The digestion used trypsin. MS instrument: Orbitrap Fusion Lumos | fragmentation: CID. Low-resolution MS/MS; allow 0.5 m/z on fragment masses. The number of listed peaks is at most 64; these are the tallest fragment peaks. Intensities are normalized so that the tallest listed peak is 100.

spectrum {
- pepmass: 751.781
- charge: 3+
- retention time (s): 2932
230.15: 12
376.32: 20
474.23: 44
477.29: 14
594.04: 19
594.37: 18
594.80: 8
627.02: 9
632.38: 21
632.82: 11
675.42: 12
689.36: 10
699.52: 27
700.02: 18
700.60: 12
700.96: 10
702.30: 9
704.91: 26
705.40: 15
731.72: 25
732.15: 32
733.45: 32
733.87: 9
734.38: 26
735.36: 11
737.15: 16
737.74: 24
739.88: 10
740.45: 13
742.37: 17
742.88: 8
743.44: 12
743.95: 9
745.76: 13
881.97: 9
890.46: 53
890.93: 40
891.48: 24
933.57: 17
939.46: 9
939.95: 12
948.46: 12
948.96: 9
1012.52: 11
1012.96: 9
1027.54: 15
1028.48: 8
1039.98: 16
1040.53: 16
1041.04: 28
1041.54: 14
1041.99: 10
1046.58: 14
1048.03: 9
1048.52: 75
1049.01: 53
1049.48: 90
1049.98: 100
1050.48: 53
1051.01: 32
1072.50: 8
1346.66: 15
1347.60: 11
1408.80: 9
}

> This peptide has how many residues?
Residues: 14.

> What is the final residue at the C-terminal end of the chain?
Lysine, i.e. K.

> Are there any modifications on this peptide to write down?
Yes, this peptide carries a TMT 6/10/11-plex tag on the N-terminus, a TMT 6/10/11-plex tag on K13 and a TMT 6/10/11-plex tag on K14.

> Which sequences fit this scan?
#1 [TMT6plex]-EDSQRPGAHLTVK[TMT6plex]K[TMT6plex], 0.99

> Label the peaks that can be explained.
376.32: y1
733.45: y2
933.57: y4
1046.58: y5
1408.80: y9
704.91: y9++
890.46: y12++
948.46: y13++
474.23: b2
689.36: b4
702.30: b11-H2O++
745.76: precursor-H2O+++